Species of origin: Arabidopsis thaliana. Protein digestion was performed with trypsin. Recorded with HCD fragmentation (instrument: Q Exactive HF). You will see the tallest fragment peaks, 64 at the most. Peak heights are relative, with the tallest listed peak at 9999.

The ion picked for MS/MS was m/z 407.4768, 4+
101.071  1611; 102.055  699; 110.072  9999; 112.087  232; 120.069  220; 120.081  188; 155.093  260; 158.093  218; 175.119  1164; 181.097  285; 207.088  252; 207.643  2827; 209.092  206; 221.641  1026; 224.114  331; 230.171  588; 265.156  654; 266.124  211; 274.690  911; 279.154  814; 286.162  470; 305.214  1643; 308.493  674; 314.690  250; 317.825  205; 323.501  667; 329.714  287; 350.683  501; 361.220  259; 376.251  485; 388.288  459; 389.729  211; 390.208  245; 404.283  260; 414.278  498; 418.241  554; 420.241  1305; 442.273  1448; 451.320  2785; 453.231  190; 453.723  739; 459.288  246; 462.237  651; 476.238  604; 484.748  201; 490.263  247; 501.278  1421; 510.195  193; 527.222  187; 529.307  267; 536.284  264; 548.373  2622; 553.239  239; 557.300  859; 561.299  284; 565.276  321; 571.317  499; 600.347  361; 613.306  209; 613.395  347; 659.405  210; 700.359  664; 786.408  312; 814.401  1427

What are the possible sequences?
(+304.21)-HEENHQPK(+304.21)
Confidence: 0.99
Other possibilities: none

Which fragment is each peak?
451.320 y(1), 548.373 y(2), 274.690 y(2)(2+), 442.273 b(1), 221.641 b(1)(2+), 571.317 b(2), 286.162 b(2)(2+), 700.359 b(3), 350.683 b(3)(2+), 814.401 b(4), 476.238 b(5)(2+), 317.825 b(5)(3+), 659.405 y(3)-17, 414.278 a(1), 786.408 a(4), 266.124 internal-HQ, 510.195 internal-EENH, 101.071 imm. Q, 102.055 imm. E, 110.072 imm. H, 305.214 whole tag

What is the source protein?
Aspartyl aminopeptidase-like protein (Q8LF32), residues 360 to 367 (not unique: other genes encoding it, 1).

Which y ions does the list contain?
y1 and y2.

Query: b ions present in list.
b1, b2, b3, b4 and b5.